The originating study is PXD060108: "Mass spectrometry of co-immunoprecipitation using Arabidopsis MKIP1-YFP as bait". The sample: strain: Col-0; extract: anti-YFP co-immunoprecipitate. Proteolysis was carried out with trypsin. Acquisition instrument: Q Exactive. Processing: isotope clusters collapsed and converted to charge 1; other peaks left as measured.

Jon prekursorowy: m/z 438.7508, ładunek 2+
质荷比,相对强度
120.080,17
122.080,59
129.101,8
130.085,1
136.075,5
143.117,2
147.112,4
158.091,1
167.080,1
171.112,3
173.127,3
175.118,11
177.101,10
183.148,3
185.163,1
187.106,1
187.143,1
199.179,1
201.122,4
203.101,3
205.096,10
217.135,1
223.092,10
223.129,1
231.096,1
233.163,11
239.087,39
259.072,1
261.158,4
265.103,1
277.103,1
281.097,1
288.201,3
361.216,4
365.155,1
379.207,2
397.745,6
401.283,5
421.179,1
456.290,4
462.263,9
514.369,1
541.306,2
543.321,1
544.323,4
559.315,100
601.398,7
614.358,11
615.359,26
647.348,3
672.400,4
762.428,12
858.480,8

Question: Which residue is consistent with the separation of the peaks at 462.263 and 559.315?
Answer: The gap amounts to 97.052; the matching residue is proline (P) at residue mass 97.053.

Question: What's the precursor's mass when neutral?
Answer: 875.487 Da = 2 × (m/z − 1.00728).

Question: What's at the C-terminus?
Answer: Arginine (R).

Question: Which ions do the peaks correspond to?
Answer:
| m/z | ion |
|---|---|
| 175.118 | y1 +R |
| 361.216 | y3 +VS |
| 462.263 | y4 +T |
| 559.315 | y5 +P |
| 672.400 | y6 +I |
| 205.096 | b2 +GF |
| 158.091 | y1-17 |
| 541.306 | y5-18 |
| 177.101 | a2 |
| 173.127 | internal-TV-28 |
| 187.106 | internal-VS |
| 201.122 | internal-TV |
| 233.163 | internal-FI-28 |
| 261.158 | internal-FI |
| 120.080 | imm. F |

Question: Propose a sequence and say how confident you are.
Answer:
* GFIPTVSR 0.99

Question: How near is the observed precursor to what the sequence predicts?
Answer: The calculated m/z comes out at 438.7505, for an error of +0.6 ppm.

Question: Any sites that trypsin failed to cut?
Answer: No site was missed.